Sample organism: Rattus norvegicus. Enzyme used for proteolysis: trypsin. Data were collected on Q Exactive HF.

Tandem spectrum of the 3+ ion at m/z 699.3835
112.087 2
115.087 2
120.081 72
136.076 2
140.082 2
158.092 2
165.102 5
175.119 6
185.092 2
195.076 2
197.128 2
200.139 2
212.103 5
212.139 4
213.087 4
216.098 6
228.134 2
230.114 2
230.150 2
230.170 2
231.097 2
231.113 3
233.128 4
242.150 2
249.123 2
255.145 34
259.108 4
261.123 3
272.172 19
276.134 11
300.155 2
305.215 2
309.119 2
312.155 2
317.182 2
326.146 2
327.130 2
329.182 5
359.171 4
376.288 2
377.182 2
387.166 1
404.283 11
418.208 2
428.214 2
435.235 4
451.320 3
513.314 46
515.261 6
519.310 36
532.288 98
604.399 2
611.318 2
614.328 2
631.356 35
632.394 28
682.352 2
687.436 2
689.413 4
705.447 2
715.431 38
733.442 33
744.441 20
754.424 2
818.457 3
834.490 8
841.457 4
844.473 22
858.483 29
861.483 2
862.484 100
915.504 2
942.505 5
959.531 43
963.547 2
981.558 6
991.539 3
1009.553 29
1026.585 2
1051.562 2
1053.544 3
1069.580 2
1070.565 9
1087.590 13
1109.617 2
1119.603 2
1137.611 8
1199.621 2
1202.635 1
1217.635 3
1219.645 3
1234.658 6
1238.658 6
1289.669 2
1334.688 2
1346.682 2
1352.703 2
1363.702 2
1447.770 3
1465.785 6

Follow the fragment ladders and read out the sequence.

The precursor at m/z 699.3835 with charge 3+ has a neutral mass of 2095.129 Da.

We read the y series from the C-terminus, starting from water plus a proton (19.018):
y1 175.119: +156.101 = R
y2 272.172: +97.053 = P
y3 435.235: +163.063 = Y
y4 532.288: +97.053 = P
y5 631.356: +99.068 = V
y6 744.441: +113.085 = L/I
y7 858.483: +114.042 = N
y8 959.531: +101.048 = T
y9 1087.590: +128.059 = Q
y10 1234.658: +147.068 = F
y11 1363.702: +129.044 = E
The gap from the last y ion to the whole peptide (MH+) is 732.43, which corresponds to an unread stretch

b series, N-terminal end first, starting from the mass of a proton (1.007):
b1 404.283: +403.276 = V with the terminal +304.21
b2 519.310: +115.027 = D
b3 632.394: +113.084 = L/I
b4 733.442: +101.048 = T
b5 862.484: +129.042 = E
b6 1009.553: +147.069 = F
b7 1137.611: +128.058 = Q
b8 1238.658: +101.047 = T
b9 1352.703: +114.045 = N
b10 1465.785: +113.082 = L/I

[TMTpro]-VDLTEFQTNLVPYPR is the matched peptide, and its calculated mass is 2095.127 Da. The ladders do not distinguish L from I.

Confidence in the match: firm
Marked peaks: b5 = 862.484; y4 = 532.288; F immonium = 120.081; y8 = 959.531; b4-H2O = 715.431; b2 = 519.310; y5 = 631.356; y2-NH3 = 255.145; b4 = 733.442; b6 = 1009.553; y7 = 858.483; b3 = 632.394; b5-H2O = 844.473; y6 = 744.441; y2 = 272.172; y9 = 1087.590; internal FQ = 276.134; b1 = 404.283; y9-NH3 = 1070.565; a5 = 834.490; b7 = 1137.611; y1 = 175.119; y4-NH3 = 515.261; internal TN = 216.098; y10 = 1234.658; b10 = 1465.785; a6 = 981.558; b8 = 1238.658; internal QT-H2O = 212.103; y8-NH3 = 942.505; internal TNL = 329.182; internal TE-H2O = 213.087; y3 = 435.235; y7-NH3 = 841.457; internal PY-CO = 233.128; internal FQT-H2O = 359.171; internal PY = 261.123; b6-H2O = 991.539; y10-NH3 = 1217.635; b10-H2O = 1447.770; y9-H2O = 1069.580; a1 = 376.288; a3 = 604.399; internal TE = 231.097; whole tag = 305.215; internal NL-CO = 200.139; internal NL = 228.134; a4 = 705.447; Y immonium = 136.076; y3-NH3 = 418.208; b9-H2O = 1334.688; y1-NH3 = 158.092; y11^2 = 682.352; internal FQT = 377.182; y5-NH3 = 614.328; internal QT = 230.114; internal VP = 197.128; y11-NH3 = 1346.682; R-NH3 immonium = 112.087; b9 = 1352.703; b7-H2O = 1119.603; a7 = 1109.617; y11 = 1363.702